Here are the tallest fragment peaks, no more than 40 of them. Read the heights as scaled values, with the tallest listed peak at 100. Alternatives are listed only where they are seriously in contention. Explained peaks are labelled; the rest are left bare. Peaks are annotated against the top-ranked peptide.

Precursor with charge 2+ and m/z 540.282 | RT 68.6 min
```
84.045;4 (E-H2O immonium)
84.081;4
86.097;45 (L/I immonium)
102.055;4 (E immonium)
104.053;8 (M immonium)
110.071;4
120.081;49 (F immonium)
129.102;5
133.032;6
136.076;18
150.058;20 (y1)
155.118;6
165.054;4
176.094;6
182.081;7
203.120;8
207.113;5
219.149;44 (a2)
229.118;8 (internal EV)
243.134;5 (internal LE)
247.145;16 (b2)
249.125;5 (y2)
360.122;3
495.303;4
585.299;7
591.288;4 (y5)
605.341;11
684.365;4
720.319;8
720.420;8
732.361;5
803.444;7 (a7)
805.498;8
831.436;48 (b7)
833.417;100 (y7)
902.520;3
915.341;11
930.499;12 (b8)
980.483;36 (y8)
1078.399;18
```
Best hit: VFLERGEVM
Confidence in the match: 0.99
Not ruled out: -
Modifications: none
Formula: C48H78N12O14S
Explained intensity: 72%
Cleavages seen: 5 of 8
Neutral mass: 1078.549 Da
Residues the ladder does not order: L3-E4, R5-E7

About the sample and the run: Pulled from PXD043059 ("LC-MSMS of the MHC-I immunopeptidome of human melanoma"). The biological material was derived from Homo sapiens. The workflow contained no protease digestion step. The experiment used orbitrap as its mass spectrometer.